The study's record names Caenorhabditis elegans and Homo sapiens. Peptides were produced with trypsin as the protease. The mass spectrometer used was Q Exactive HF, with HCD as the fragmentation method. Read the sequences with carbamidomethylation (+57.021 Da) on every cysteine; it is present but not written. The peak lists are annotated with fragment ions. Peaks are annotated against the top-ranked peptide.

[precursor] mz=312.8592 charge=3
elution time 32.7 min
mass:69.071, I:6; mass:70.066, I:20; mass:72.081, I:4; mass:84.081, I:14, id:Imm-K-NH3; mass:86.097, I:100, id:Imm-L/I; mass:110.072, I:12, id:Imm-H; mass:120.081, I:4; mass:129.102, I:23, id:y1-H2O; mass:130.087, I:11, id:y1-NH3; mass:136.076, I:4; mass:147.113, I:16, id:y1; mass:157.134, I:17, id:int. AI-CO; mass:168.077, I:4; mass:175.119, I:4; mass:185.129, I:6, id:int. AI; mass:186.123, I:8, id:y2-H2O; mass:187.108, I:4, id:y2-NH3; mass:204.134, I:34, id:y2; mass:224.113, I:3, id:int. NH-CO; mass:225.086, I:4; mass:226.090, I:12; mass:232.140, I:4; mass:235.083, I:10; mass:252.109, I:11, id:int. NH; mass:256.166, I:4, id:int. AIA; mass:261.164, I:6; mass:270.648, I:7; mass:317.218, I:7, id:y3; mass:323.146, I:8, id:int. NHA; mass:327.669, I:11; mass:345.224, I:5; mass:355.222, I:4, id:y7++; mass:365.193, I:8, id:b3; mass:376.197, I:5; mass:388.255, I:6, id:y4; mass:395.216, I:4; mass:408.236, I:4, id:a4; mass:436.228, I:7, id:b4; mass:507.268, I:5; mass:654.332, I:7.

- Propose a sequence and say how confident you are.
  INHAIAIGK 99%

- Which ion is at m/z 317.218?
  m/z 317.218 represents y3, namely the last 3 residues (IGK), charge 1+.

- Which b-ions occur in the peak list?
  b3 and b4.